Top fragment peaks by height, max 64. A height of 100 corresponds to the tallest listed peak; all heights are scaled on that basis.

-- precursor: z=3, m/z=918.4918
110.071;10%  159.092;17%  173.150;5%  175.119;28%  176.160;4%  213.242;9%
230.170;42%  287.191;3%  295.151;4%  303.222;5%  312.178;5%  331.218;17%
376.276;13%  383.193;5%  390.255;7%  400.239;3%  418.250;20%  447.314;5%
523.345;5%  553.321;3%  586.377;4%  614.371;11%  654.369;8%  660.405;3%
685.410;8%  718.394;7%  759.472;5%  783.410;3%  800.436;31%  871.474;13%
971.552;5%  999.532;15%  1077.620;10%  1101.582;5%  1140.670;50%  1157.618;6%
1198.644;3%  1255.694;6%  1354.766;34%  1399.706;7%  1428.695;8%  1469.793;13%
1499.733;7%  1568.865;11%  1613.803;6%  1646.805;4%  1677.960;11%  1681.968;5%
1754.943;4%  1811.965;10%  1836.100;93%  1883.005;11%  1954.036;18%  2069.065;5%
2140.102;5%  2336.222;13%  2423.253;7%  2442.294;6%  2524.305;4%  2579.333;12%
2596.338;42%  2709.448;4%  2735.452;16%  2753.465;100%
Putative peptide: (+229.16)-TSPVADAAGWVDVDK(+229.16)ETLQHR (secure)
Modified residues: a TMT 6/10/11-plex tag on the N-terminus and a TMT 6/10/11-plex tag on K15
Molecular formula: C115[13C]8H195N31[15N]2O38
Precursor error: -0.5 ppm
Cleavages seen: 19 of 20
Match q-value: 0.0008
Taxon: Homo sapiens
Fragment annotation:
110.071,immonium H
159.092,immonium W
175.119,y1
230.170,intact tag
295.151,y2-NH3
303.222,a1
312.178,y2
331.218,b1
383.193,PVAD internal
390.255,a2
400.239,b2-H2O
418.250,b2
553.321,y4
586.377,a4
614.371,b4
654.369,y5
685.410,b5
783.410,y6
800.436,b6
871.474,b7
999.532,b9
1140.670,y7
1157.618,b18 2+
1255.694,y8
1354.766,y9
1399.706,b12
1469.793,y10
1568.865,y11
1613.803,b14
1754.943,y12
1811.965,y13
1883.005,y14
1954.036,y15
2069.065,y16
2140.102,y17
2336.222,y19
2423.253,y20
2442.294,b19
2579.333,b20
2753.465,p

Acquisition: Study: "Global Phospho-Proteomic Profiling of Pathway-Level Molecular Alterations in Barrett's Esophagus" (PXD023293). Sample species: Homo sapiens. Pilot study mapping proteome and phosphoproteome changes in Barrett's esophagus lesions versus paired adjacent normal squamous tissue and biopsies from non-Barrett's patients. Two cohorts of ten biopsies each (discovery, deeply fractionated; validation, shallow) were TMT-multiplexed, with phosphopeptide enrichment. Protein cleavage by trypsin. Run on Q Exactive HF-X. These are deconvoluted peaks, so an ion of higher charge, the precursor included, can appear at its 1+ m/z.